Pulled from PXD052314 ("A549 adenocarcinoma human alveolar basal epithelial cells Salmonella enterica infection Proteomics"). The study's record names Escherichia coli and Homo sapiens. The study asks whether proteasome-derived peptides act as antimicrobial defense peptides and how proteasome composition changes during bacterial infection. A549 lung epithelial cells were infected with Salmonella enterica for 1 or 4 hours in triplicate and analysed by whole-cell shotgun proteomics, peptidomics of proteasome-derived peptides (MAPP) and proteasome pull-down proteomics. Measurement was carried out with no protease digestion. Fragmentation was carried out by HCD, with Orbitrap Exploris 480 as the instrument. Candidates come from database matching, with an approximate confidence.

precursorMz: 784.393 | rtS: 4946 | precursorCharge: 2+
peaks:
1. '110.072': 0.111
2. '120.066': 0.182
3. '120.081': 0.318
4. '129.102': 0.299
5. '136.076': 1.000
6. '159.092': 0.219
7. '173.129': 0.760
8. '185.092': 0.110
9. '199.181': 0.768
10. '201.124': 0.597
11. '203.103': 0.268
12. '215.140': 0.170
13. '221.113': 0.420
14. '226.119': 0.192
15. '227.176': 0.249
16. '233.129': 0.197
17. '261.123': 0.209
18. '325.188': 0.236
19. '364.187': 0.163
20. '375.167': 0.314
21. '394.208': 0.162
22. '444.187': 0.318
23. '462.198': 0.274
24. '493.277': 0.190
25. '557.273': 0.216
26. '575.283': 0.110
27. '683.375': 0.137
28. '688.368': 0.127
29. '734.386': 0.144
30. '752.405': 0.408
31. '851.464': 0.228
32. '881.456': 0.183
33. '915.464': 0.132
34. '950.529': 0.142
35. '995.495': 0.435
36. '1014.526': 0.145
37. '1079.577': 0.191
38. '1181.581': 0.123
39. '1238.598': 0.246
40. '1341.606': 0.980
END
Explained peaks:
m/z 752.405: y6
m/z 881.456: y7 +E
m/z 995.495: y8 +N
m/z 1181.581: y9 +W
m/z 1238.598: y10 +G
m/z 1341.606: y11 +C
m/z 227.176: b2 +LI
m/z 199.181: a2
m/z 233.129: internal-PY-CO
m/z 261.123: internal-PY
m/z 120.081: immonium F
m/z 136.076: immonium Y
m/z 159.092: immonium W
Best candidate: LICGWNEGRPYLF
Confidence: very strong
Mods: none
Formula: C74H106N18O18S
Explained intensity: 46%
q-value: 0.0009
Protein's organism: Homo sapiens
Measured neutral mass: 1566.771 Da
Order taken from the database: G8-F13